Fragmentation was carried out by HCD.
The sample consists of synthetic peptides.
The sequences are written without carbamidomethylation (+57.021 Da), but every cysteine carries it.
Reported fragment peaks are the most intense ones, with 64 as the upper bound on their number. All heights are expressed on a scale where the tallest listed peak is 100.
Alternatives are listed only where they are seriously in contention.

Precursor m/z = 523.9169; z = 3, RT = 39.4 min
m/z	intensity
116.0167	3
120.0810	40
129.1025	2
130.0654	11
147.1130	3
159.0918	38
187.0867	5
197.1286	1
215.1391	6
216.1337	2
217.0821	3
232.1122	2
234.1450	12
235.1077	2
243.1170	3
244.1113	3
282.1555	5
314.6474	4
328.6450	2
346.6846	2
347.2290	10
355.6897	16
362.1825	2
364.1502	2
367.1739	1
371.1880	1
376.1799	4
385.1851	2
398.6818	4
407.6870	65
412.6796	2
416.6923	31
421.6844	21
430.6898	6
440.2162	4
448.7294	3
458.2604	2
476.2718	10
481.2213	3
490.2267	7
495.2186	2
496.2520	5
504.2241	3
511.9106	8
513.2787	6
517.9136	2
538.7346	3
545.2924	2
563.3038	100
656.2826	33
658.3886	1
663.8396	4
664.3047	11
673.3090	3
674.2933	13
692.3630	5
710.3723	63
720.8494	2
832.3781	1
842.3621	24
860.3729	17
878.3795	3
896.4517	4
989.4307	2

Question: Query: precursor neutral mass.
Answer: 1568.729 Da, where the mass equals 3 times (m/z − 1.00728).

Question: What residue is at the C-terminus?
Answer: Lysine, i.e. K.

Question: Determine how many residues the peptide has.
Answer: 12 amino acid residues.

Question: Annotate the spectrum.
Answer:
  147.1130 y(1)
  234.1450 y(2)
  347.2290 y(3)
  476.2718 y(4)
  563.3038 y(5)
  282.1555 y(5)(2+)
  710.3723 y(6)
  355.6897 y(6)(2+)
  896.4517 y(7)
  448.7294 y(7)(2+)
  664.3047 y(10)(2+)
  720.8494 y(11)(2+)
  674.2933 b(5)
  860.3729 b(6)
  430.6898 b(6)(2+)
  504.2241 b(7)(2+)
  129.1025 y(1)-18
  216.1337 y(2)-18
  458.2604 y(4)-18
  545.2924 y(5)-18
  692.3630 y(6)-18
  346.6846 y(6)-18(2+)
  440.2162 y(7)-17(2+)
  496.2520 b(4)-18
  656.2826 b(5)-18
  328.6450 b(5)-18(2+)
  842.3621 b(6)-18
  421.6844 b(6)-18(2+)
  989.4307 b(7)-18
  495.2186 b(7)-18(2+)
  538.7346 b(8)-18(2+)
  215.1391 a(2)
  832.3781 a(6)
  517.9136 precursor-18(3+)
  217.0821 int SE
  235.1077 int FS
  364.1502 int FSE
  120.0810 immonium F
  159.0918 immonium W

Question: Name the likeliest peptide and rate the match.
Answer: EIRDCWFSEISK
P(correct): 99%

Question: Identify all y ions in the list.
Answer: y1, y2, y3, y4, y5, y6, y7, y10 and y11.

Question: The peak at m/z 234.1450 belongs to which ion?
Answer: It is y(2) at m/z 234.1450: the last 2 residues (SK), charge 1+.

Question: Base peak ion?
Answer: m/z 563.3038 is y(5): the last 5 residues (SEISK), charge 1+.

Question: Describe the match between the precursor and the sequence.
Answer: Using the theoretical m/z of 523.9171, one obtains an error of -0.3 ppm.